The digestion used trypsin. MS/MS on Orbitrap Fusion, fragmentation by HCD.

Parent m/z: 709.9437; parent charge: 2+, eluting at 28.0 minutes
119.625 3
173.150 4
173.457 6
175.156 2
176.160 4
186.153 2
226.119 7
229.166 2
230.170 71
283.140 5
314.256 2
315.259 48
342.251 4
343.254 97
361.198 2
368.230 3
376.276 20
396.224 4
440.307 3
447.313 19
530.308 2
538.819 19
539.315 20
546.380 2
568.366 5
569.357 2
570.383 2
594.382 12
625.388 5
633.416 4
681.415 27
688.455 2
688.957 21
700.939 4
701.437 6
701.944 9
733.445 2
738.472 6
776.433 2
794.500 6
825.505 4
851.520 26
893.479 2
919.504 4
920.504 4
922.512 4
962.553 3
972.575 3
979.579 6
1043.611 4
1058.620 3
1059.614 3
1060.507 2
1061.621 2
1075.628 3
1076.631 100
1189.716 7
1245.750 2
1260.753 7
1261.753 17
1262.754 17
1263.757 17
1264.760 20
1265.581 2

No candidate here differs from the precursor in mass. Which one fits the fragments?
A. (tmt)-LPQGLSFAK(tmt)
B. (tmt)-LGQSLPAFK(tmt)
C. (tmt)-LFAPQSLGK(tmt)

The peptide is (tmt)-LPQGLSFAK(tmt) (A). Matched ions (b and y): 17 for A, 7 for B and 7 for C.

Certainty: 99%
Fragment assignments: PQ internal 226.12, intact tag 230.17, PQG internal 283.14, a1 315.26, b1 343.25, y1 376.28, PQGL internal 396.22, b2 440.31, y2 447.31, y8-17^2 530.31, y8^2 538.82, b3 568.37, y3 594.38, b4 625.39, y4 681.42, precursor-18^2 700.94, precursor-17^2 701.44, precursor-17^2 isotope 701.94, b5 738.47, y5 794.50, b6 825.51, y6 851.52, y7-17 962.55, b7 972.58, y7 979.58, b8 1043.61, y8-18 1058.62, y8-17 1059.61, y8 1076.63